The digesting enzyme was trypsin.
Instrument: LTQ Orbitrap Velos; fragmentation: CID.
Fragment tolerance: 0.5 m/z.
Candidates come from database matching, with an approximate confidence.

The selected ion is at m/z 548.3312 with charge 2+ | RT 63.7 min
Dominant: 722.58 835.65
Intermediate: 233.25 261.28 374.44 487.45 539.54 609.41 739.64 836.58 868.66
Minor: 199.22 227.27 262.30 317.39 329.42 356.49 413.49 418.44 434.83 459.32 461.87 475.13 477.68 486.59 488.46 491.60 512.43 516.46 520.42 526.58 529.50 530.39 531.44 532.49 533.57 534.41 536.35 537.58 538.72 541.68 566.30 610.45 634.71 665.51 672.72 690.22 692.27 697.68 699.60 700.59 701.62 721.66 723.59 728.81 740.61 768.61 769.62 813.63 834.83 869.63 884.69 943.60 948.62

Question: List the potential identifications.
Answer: FLILPDMLK(+6)
How sure: 99%
Other contenders: none

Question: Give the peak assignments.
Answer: a2 at 233.25; b2 at 261.28; b3-H2O at 356.49; b3 at 374.44; y7++ at 418.44; b4 at 487.45; b4 isotope at 488.46; y4 at 512.43; precursor-H2O++ at 539.54; y5 at 609.41; y5 isotope at 610.45; y6 at 722.58; y6 isotope at 723.59; y7 at 835.65; y7 isotope at 836.58; b8 at 943.60

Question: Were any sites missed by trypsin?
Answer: It has none.

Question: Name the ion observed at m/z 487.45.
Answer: The m/z 487.45 peak is b4, meaning the first 4 residues (FLIL), charge 1+.

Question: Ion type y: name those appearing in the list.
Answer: y4, y5, y6 and y7.